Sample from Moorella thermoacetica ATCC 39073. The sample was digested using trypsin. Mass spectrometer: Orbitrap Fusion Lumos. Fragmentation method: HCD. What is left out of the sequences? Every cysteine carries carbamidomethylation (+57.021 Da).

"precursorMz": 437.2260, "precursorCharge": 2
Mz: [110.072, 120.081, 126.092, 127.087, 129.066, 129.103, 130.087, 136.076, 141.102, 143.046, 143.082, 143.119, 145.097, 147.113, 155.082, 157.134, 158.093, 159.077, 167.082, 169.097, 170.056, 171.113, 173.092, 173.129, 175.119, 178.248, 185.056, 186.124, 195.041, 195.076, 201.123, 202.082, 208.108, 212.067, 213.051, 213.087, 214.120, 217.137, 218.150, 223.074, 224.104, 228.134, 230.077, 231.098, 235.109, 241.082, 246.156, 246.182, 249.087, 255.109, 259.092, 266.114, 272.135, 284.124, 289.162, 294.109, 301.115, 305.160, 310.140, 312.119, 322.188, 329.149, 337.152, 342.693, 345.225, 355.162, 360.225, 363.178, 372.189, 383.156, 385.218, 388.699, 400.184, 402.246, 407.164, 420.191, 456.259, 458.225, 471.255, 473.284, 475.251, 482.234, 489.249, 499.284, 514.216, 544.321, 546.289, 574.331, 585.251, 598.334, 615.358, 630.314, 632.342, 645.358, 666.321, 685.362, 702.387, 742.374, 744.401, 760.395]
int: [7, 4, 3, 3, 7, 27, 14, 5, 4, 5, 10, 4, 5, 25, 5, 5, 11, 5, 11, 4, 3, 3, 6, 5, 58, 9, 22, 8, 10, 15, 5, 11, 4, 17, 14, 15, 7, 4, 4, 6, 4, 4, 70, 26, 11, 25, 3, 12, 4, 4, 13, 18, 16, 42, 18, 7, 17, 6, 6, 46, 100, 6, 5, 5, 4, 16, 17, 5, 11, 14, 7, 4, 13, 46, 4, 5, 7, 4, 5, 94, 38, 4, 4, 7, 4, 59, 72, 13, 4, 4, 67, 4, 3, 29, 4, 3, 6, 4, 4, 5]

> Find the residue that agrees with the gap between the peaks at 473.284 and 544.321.
The difference is 71.037, which corresponds to alanine (A), residue mass 71.037.

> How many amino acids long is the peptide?
8 residues long.

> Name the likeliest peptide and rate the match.
1) EEAAALNR (0.99)

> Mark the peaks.
158.093: y1-NH3, 175.119: y1, 214.120: internal AAA, 231.098: a2, 241.082: b2-H2O, 259.092: b2, 272.135: y2-NH3, 289.162: y2, 312.119: b3-H2O, 383.156: b4-H2O, 385.218: y3-NH3, 402.246: y3, 456.259: y4-NH3, 473.284: y4, 544.321: y5, 598.334: y6-NH3, 615.358: y6, 744.401: y7

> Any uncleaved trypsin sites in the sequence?
Missed cleavages: none.